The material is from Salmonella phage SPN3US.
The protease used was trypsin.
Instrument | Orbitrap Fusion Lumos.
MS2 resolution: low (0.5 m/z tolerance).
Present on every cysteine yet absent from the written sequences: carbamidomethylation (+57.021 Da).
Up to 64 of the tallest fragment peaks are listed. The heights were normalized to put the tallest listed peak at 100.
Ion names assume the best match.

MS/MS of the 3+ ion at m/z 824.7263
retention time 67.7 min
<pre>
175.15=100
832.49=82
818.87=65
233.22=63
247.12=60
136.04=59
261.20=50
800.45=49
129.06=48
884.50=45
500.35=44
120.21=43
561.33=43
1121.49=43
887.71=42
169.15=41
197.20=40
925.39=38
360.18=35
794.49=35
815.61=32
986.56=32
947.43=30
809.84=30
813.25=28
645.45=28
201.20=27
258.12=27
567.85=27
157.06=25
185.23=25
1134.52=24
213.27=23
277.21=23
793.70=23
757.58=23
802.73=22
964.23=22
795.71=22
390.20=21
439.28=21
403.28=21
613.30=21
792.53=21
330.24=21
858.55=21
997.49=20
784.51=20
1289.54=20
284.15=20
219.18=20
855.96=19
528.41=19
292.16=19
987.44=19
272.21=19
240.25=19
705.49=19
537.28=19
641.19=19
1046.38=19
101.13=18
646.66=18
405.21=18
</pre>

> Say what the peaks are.
175.15 is y1 +R, 613.30 is y5, 884.50 is y8 +AAE, 997.49 is y9 +L, 1134.52 is y10 +H, 567.85 is y10^2+, 641.19 is y11^2+ +M(ox), 832.49 is y15^2+, 261.20 is b2 +IF, 390.20 is b3 +E, 405.21 is b6^2+ +QYQ, 157.06 is y1-H2O, 272.21 is y2-H2O, 233.22 is a2, 818.87 is precursor-H2O^3+, 120.21 is imm F, 136.04 is imm Y

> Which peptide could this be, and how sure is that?
IFEQYQPDAVM(ox)HLAAESHVDR, very high, 99%

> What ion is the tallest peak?
That peak, m/z 175.15, is y1: the last residue (R), charge 1+.

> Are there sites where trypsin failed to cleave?
It has none.

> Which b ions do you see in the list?
b2, b3 and b6.